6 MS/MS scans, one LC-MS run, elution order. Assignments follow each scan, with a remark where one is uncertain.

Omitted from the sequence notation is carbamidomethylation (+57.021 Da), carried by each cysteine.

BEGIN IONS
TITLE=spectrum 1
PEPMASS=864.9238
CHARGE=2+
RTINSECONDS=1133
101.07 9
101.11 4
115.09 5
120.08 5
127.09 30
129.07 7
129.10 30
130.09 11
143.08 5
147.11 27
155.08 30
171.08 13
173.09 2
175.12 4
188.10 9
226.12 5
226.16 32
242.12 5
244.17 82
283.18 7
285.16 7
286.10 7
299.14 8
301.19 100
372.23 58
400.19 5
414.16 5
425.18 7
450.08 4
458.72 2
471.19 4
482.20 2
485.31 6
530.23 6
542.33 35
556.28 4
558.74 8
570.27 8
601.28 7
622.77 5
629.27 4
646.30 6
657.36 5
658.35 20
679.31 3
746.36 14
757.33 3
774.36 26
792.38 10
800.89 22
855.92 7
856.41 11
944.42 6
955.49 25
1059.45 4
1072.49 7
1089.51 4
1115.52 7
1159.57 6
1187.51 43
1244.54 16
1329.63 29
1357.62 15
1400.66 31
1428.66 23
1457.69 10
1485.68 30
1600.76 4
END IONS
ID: GAP(ox)GNRGFP(ox)GSDGLP(ox)GPK - 0.35 / other - 0.65
Fragment matches:
a2 101.07
immonium K 101.11
immonium F 120.08
b2 129.07
y1-H2O 129.10
y1-NH3 130.09
y1 147.11
y2-H2O 226.16
b3 242.12
y2 244.17
y3-H2O 283.18
b4 299.14
y3 301.19
y16-NH3^2 792.38
y16^2 800.89
parent-H2O^2 855.92
parent-NH3^2 856.41
a15 1400.66
b15 1428.66
a16 1457.69
b16 1485.68

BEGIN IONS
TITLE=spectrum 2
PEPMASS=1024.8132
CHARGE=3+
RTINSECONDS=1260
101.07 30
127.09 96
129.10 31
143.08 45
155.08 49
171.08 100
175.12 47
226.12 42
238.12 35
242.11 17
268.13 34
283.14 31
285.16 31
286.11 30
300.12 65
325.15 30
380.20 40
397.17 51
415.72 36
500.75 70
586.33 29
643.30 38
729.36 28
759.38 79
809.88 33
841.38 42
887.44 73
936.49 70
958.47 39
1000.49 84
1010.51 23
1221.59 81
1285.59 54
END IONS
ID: GPQGLQGQQGGAGPTGPP(ox)GEP(ox)GDP(ox)GPM(ox)GPIGSR - 0.20 / GPQGLQGQQGGAGPTGPP(ox)GEP(ox)GDP(ox)GP(ox)MGPIGSR - 0.15 / other - 0.65
Fragment matches under the best match:
immonium Q 101.07
a2 127.09
internal P(ox)G-CO 143.08
b2 155.08
internal P(ox)G 171.08
y1 175.12
internal PQ 226.12
internal GPP(ox) 268.13
b3 283.14
y6-NH3^2 285.16
internal P(ox)GD 286.11
internal P(ox)GE 300.12
internal GPP(ox)G 325.15
internal PP(ox)GE 397.17
y8^2 415.72
y10^2 500.75
y6 586.33
y13^2 643.30
y17^2 841.38
y9 887.44
y10-CH4SO 936.49
y10 1000.49
y13-CH4SO 1221.59
y13 1285.59

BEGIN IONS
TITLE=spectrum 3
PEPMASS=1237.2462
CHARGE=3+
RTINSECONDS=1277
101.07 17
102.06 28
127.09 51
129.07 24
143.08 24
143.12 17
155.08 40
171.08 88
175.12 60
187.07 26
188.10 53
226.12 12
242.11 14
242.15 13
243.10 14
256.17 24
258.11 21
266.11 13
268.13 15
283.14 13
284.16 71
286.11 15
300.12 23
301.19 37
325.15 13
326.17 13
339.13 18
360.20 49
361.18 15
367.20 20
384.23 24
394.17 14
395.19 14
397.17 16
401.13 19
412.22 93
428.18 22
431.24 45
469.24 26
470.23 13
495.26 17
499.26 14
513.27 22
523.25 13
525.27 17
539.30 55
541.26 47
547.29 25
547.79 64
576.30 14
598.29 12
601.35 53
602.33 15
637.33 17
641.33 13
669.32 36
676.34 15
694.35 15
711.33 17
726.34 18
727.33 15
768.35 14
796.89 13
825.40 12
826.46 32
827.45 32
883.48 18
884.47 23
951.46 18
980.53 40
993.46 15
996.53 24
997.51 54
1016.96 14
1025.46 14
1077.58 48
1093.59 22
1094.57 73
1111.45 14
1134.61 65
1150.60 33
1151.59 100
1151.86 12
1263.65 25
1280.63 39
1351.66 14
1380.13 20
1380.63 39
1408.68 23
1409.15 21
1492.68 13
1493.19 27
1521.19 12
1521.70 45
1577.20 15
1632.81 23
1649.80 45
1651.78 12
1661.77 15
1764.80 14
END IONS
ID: AGEP(ox)GLQGPAGP(ox)P(ox)GEKGEP(ox)GDDGPSGAEGPPGPQGLAGQR - 0.25 / AGEP(ox)GLQGPAGPP(ox)GEKGEP(ox)GDDGP(ox)SGAEGPPGPQGLAGQR - 0.10 / other - 0.65
Fragment matches under the best match:
a2 101.07
immonium E 102.06
b2 129.07
y1 175.12
internal GPA 226.12
internal AGP(ox) 242.11
internal GLA 242.15
b3 258.11
internal QGP 283.14
internal P(ox)GL 284.16
internal P(ox)GD 286.11
internal GEP(ox) 300.12
y3 360.20
internal P(ox)GDD 401.13
internal P(ox)GLQ 412.22
b5 428.18
y4 431.24
internal P(ox)GLQG 469.24
a6 513.27
b6-H2O 523.25
y11^2 539.30
b6 541.26
internal P(ox)P(ox)GEKG 598.29
y6 601.35
a7 641.33
b7 669.32
b8 726.34
y8 826.46
y9 883.48
b11 951.46
y10 980.53
y11 1077.58
y12 1134.61
y13 1263.65
y29^2 1380.13
y29^2 M+1 1380.63
y32^2 1492.68
y32^2 M+1 1493.19
y18 1632.81
y36-NH3^2 1661.77

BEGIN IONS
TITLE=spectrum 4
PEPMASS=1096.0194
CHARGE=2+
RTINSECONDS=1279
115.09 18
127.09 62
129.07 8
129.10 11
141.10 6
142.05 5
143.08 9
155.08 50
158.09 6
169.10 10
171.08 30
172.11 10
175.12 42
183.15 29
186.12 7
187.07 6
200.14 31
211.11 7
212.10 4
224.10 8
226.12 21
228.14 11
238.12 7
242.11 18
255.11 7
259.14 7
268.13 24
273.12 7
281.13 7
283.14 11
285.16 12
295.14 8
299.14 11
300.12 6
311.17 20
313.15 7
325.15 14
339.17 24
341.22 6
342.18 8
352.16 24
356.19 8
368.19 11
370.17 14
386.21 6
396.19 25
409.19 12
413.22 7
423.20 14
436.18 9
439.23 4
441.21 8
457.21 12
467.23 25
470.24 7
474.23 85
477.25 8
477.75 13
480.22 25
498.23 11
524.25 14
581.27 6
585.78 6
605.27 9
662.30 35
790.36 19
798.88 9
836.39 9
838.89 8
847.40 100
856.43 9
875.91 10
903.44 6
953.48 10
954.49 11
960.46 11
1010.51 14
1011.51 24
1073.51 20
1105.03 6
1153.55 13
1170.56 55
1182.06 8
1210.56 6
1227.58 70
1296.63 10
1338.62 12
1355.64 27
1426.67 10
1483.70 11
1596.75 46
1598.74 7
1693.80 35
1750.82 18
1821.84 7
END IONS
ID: GASGPAGPP(ox)GAQGPP(ox)GLQGMP(ox)GER - 0.75 / other - 0.25
Fragment matches:
internal GP-CO 127.09
b2 129.07
internal PA-CO 141.10
internal P(ox)G-CO 143.08
internal GP 155.08
y1-NH3 158.09
internal PA 169.10
internal P(ox)G 171.08
y1 175.12
internal GE 187.07
internal PP(ox) 211.11
internal SGP-H2O 224.10
internal GPA 226.12
internal SGP 242.11
b4-H2O 255.11
internal GPP(ox) 268.13
b4 273.12
internal QGP 283.14
internal P(ox)GE 300.12
internal ASGP 313.15
internal GPP(ox)G 325.15
internal AGPP(ox) 339.17
a5 342.18
b5-H2O 352.16
internal GLQG 356.19
b5 370.17
internal QGPP(ox) 396.19
a6 413.22
b6-H2O 423.20
b6 441.21
y4-NH3 457.21
internal PP(ox)GAQ 467.23
a7 470.24
y4 474.23
b7-H2O 480.22
b7 498.23
internal PP(ox)GAQG 524.25
y5 605.27
y6 662.30
y7 790.36
y16^2 798.88
b11 836.39
y17-NH3^2 838.89
y17^2 847.40
y18^2 875.91
y8 903.44
y9 960.46
y10 1073.51
y11 1170.56
y12-NH3 1210.56
y12 1227.58
y13-NH3 1338.62
y13 1355.64
y14 1426.67
y15 1483.70
y16 1596.75
y17 1693.80
y18 1750.82

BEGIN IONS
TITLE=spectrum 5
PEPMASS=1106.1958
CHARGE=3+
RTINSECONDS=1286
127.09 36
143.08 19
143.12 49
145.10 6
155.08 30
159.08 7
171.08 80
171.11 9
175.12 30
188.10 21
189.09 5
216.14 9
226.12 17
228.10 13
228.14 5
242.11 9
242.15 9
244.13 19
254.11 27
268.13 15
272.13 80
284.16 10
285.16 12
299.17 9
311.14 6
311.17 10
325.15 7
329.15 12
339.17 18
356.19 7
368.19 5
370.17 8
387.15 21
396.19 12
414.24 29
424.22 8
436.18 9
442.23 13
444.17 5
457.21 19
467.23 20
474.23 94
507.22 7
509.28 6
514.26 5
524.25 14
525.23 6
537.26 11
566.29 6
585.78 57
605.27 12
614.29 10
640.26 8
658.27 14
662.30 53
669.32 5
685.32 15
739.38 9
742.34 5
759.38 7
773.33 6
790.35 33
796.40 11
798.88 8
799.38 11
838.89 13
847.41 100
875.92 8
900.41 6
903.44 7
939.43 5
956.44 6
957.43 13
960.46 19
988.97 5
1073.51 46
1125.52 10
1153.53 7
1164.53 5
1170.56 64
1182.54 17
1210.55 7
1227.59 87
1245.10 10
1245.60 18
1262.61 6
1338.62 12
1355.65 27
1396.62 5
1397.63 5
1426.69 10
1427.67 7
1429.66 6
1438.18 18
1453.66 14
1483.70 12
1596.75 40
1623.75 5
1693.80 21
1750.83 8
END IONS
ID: GLP(ox)GTP(ox)GTDGPKGASGP(ox)AGPP(ox)GAQGPP(ox)GLQGMP(ox)GER - 0.35 / GLP(ox)GTP(ox)GTDGP(ox)KGASGPAGPP(ox)GAQGPP(ox)GLQGMP(ox)GER - 0.35 / other - 0.30
Fragment matches under the best match:
internal GP-CO 127.09
internal P(ox)G-CO 143.08
a2 143.12
internal GP 155.08
internal GT 159.08
internal P(ox)G 171.08
b2 171.11
y1 175.12
internal AGP 226.12
internal GP(ox)A 242.11
internal LQ 242.15
internal P(ox)GT-H2O 254.11
internal GPP(ox) 268.13
internal P(ox)GT 272.13
b3 284.16
internal GLQ 299.17
internal GPP(ox)G 325.15
internal GTP(ox)G 329.15
internal P(ox)AGP 339.17
internal GLQG 356.19
internal P(ox)GAQ 370.17
internal P(ox)GTD 387.15
internal QGPP(ox) 396.19
a5 414.24
b5-H2O 424.22
b5 442.23
internal P(ox)GTDG 444.17
y4-NH3 457.21
internal PP(ox)GAQ 467.23
y4 474.23
internal PP(ox)GLQ 509.28
internal PP(ox)GAQG 524.25
y10^2 537.26
internal PP(ox)GLQG 566.29
y11^2 585.78
y5 605.27
y12^2 614.29
y6 662.30
y13-H2O^2 669.32
y7-NH3 773.33
y7 790.35
y16^2 798.88
y16^2 M+1 799.38
y17-NH3^2 838.89
y17^2 847.41
y18^2 875.92
y8 903.44
y9 960.46
y10 1073.51
y11-NH3 1153.53
y11 1170.56
y12-NH3 1210.55
y12 1227.59
y27^2 1245.10
y27^2 M+1 1245.60
y13-NH3 1338.62
y13 1355.65
y14 1426.69
y31-NH3^2 1429.66
y31^2 1438.18
y15 1483.70
y16 1596.75
b19 1623.75
y17 1693.80
y18 1750.83

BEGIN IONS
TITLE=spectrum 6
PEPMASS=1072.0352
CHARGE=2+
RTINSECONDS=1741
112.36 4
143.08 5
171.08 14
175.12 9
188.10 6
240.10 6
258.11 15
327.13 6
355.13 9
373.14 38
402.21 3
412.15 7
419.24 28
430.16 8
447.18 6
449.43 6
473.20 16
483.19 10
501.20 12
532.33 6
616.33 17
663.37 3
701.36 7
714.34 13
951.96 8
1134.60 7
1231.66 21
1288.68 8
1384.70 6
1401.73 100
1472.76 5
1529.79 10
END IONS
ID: AGLP(ox)GSDGAP(ox)GPP(ox)GTSLMLPFR - 0.35 / other - 0.65
Fragment matches:
internal P(ox)G-CO 143.08
internal P(ox)G 171.08
y1 175.12
internal P(ox)GS-H2O 240.10
internal P(ox)GS 258.11
internal P(ox)GSD 373.14
y3-NH3 402.21
y3 419.24
internal P(ox)GSDG 430.16
internal P(ox)GSDGA 501.20
y4 532.33
y11^2 616.33
y5 663.37
y13^2 701.36
y10 1134.60
y11 1231.66
y12 1288.68
y13-NH3 1384.70
y13 1401.73
y14 1472.76
y15 1529.79

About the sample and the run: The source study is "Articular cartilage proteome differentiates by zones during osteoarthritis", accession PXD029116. The sample analysed here came from Homo sapiens. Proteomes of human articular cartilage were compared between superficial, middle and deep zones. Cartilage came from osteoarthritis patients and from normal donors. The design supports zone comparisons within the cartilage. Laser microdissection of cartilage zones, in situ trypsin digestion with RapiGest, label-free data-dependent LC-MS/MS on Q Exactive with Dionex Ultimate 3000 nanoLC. Sample conditions: material: articular cartilage; extract: superficial zone. Protein cleavage by trypsin. Instrument of acquisition: Q Exactive.